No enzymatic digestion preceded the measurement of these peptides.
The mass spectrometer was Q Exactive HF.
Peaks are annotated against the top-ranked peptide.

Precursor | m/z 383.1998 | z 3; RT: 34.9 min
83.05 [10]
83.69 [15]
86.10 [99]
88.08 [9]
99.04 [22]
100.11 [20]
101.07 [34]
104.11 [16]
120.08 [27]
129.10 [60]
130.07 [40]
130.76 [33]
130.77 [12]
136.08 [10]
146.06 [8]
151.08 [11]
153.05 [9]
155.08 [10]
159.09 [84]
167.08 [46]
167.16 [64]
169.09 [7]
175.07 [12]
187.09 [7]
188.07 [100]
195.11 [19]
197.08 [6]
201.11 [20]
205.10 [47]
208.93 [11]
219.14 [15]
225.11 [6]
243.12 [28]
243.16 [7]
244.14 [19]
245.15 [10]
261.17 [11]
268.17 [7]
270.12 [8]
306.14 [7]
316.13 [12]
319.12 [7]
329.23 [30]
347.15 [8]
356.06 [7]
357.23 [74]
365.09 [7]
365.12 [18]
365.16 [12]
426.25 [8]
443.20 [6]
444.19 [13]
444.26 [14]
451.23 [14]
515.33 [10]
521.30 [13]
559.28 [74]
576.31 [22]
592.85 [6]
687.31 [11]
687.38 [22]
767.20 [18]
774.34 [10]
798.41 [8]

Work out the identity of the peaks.
86.10,immonium L/I
101.07,immonium Q
159.09,immonium W
187.09,y1-H2O
205.10,y1
244.14,b2
316.13,y2-NH3
329.23,a3
357.23,b3
426.25,b4-H2O
443.20,y3-H2O
444.19,y3-NH3
444.26,b4
559.28,b5
687.31,y5-NH3
687.38,b6
774.34,y6-NH3
798.41,b7-NH3

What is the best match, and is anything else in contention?
RSISDKQQW
Probability: 0.99
Also possible: nothing close

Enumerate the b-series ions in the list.
b2, b3, b4, b5 and b6.